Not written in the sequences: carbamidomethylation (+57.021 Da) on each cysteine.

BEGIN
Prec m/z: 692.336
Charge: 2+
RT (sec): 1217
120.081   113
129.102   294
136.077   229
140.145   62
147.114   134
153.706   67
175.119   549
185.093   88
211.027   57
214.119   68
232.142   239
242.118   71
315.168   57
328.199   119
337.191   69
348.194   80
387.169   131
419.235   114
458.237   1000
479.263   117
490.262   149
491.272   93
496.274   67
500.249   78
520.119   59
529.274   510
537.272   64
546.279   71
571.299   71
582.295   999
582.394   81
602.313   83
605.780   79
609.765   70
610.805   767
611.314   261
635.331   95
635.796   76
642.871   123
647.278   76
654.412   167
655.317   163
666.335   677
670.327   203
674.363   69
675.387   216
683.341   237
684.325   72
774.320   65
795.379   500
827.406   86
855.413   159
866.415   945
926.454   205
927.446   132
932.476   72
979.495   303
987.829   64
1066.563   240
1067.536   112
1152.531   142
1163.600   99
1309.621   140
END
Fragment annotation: immonium Y at 136.077, y1 at 175.119, internal-PS at 185.093, y2 at 232.142, b4-H2O at 387.169, y4 at 458.237, b5-H2O at 500.249, y5 at 529.274, y11++ at 582.295, y12++ at 610.805, y6 at 666.335, precursor-H2O++ at 683.341, y7 at 795.379, a8 at 827.406, b8 at 855.413, y8 at 866.415, b9 at 926.454, y9 at 979.495, b11 at 1152.531, y11 at 1163.600
Proposed peptide: YGPSLAEHAPEGR
Reliability: almost certain
Modified residues: none
Share of listed intensity explained: 63%
Bonds covered: 10 of 12
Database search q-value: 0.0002
Order taken from the database: P3-S4, P10-E11

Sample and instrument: Enzyme used for proteolysis: trypsin. MS2 spectra: HCD, acquired on LTQ Orbitrap Elite.